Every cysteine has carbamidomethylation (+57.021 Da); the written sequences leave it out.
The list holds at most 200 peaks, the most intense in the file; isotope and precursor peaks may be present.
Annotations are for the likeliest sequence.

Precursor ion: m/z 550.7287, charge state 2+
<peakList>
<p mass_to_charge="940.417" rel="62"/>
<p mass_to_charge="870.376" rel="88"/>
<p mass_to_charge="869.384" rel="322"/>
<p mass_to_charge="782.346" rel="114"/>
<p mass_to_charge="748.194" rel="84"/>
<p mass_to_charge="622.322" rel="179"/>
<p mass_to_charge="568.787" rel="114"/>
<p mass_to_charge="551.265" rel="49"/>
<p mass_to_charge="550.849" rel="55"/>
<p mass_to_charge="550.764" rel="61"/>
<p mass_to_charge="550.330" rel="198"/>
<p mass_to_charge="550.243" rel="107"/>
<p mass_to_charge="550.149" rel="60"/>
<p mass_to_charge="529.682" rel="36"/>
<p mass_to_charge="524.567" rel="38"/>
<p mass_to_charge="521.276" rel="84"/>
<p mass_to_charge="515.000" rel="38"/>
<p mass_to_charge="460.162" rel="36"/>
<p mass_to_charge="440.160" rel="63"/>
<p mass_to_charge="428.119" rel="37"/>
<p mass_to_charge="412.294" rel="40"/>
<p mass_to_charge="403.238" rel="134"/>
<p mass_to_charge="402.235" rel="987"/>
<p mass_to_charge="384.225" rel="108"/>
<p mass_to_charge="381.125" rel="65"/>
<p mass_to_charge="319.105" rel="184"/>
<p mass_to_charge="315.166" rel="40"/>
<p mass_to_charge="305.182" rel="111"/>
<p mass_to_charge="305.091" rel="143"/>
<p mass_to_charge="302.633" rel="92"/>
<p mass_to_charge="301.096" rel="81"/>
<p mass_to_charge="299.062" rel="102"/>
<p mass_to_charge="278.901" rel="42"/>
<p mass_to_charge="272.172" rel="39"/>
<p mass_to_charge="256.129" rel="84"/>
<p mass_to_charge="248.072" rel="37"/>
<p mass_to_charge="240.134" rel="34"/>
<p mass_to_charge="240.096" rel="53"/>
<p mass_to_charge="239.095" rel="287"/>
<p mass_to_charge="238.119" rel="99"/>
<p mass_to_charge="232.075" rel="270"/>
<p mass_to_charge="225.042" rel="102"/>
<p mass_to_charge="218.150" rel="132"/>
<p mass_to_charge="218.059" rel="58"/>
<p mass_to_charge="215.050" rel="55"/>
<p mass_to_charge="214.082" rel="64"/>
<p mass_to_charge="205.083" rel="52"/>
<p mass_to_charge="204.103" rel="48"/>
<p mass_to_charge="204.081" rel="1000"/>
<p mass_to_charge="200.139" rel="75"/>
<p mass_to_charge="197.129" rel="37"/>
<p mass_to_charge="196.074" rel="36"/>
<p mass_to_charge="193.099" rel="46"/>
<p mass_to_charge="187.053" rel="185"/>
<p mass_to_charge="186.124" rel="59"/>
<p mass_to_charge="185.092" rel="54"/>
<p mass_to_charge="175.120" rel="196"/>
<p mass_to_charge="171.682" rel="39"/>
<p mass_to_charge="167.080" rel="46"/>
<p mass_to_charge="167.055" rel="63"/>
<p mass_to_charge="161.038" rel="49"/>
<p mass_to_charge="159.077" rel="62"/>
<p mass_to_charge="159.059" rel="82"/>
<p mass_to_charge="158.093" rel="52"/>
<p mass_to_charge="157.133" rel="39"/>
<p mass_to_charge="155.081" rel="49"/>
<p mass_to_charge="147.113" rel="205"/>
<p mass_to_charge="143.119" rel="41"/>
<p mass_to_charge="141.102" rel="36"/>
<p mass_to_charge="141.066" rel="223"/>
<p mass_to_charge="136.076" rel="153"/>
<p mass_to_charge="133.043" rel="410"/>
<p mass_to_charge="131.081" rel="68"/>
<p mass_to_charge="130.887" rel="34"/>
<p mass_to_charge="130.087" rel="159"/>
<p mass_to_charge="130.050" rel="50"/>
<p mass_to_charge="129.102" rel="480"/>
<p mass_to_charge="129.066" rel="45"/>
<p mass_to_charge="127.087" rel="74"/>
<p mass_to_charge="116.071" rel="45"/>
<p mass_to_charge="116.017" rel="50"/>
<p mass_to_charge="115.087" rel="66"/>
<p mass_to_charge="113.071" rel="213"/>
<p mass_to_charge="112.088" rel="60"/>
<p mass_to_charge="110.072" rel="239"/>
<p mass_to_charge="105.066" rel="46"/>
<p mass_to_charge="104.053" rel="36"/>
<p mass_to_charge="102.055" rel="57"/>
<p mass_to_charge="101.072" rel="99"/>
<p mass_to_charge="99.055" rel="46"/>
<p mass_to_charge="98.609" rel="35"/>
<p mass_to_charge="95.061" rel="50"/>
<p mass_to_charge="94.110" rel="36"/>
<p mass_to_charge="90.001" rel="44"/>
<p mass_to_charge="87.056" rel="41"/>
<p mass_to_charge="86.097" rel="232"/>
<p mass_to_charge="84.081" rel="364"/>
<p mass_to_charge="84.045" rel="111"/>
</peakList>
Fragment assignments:
mz,ion
84.081,imm. K-NH3
129.102,y1-H2O
130.087,y1-NH3
131.081,int(AS-CO)
133.043,a1
136.076,imm. Y
141.066,int(AS-H2O)
147.113,y1
159.077,int(AS)
167.080,int(PS-H2O)
185.092,int(PS)
200.139,y2-H2O
204.081,a2
205.083,a2 13C
218.059,int(CG)
218.150,y2
232.075,b2
238.119,int(PSA-H2O)
248.072,int(SC)
256.129,int(PSA)
301.096,b3-H2O
305.091,int(SCG)
305.182,y3
319.105,b3
381.125,int(CGY)
384.225,y4-H2O
402.235,y4
403.238,y4 13C
622.322,y6
782.346,y7
869.384,y8
940.417,y9
Call: CASCGYPSAK
Assignment confidence: very high
Next best: none
Mods: only the fixed ones
Error: +0.2 ppm
Intensity explained: 57%
Bond coverage: 8 of 9
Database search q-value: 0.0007
Protein's organism: Plasmodium falciparum
Measured neutral mass: 1099.443 Da
Order not fixed by the main ion series: G5-Y6

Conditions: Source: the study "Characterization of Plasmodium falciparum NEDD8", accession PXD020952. Material from Plasmodium falciparum D10 was analysed. The sample: strain: D10; material: asexual erythrocytic stage parasites (saponin-isolated); genotype: expressing HA-tagged PfNEDD8; treatment: anti-HA immunoprecipitation; medium: RPMI1640-albumax in human erythrocytes; time: asynchronous culture; extract: anti-HA immunoprecipitate, in-gel trypsin digest. Proteins were cut into peptides with trypsin. Tandem mass spectra were obtained on Q Exactive HF by means of HCD fragmentation.